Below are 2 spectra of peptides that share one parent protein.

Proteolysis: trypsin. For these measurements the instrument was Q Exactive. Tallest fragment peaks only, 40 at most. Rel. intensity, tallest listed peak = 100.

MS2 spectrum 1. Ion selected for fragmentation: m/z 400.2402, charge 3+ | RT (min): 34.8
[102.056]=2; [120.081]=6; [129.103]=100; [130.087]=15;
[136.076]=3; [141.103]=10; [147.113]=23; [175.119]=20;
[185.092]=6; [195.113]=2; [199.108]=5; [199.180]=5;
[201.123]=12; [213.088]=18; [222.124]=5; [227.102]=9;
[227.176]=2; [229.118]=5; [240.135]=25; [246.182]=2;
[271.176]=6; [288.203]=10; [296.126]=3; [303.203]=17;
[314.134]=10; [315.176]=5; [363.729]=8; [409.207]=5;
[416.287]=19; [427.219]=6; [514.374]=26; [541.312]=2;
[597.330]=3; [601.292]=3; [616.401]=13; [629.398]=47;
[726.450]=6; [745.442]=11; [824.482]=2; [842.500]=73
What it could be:
1. VEKPESLLGVK (confidence 0.99)
Identified fragments:
y1-H2O	129.103
y8	842.500
y1	147.113
y4	416.287
y3	303.203
y1-NH3	130.087
y6	616.401
a2	201.123
y7	745.442
internal PES	314.134
internal PESL	427.219
b2	229.118
internal PES-H2O	296.126
y2	246.182
imm E	102.056
y8-H2O	824.482
y10-H2O 2+	541.312

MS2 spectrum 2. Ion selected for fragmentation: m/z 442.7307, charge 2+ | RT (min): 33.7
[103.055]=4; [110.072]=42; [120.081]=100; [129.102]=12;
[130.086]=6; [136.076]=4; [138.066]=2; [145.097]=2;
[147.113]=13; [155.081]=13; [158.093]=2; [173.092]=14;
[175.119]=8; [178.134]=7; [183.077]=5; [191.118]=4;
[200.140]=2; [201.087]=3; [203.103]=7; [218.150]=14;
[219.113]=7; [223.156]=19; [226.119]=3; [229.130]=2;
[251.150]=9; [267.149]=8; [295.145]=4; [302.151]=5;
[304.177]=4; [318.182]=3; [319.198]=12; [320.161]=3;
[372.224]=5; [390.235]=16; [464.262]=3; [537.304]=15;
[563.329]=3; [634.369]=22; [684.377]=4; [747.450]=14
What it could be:
1. EAFFATAK (confidence 0.99)
Identified fragments:
imm F	120.081
y4	390.235
y5	537.304
a2	173.092
y2	218.150
y1	147.113
y1-H2O	129.102
y3	319.198
internal FF-CO	267.149
internal AF	219.113
y1-NH3	130.086
y4-H2O	372.224
b2-H2O	183.077
internal AF-CO	191.118
y6	684.377
internal FF	295.145
b2	201.087
a3	320.161
y2-H2O	200.140
Apparently also in the isolation window: HLAVFAAR (2+, m/z 442.76): y1 175.119, b2 251.150, y4 464.262, y5 563.329, y6 634.369, y7 747.450

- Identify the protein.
  Cytidylate kinase (cmk, S6A0W4, Treponema pedis).

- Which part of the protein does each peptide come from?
  VEKPESLLGVK (377-387), EAFFATAK (422-429).

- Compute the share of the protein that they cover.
  A total of 19 of 799 residues (2%).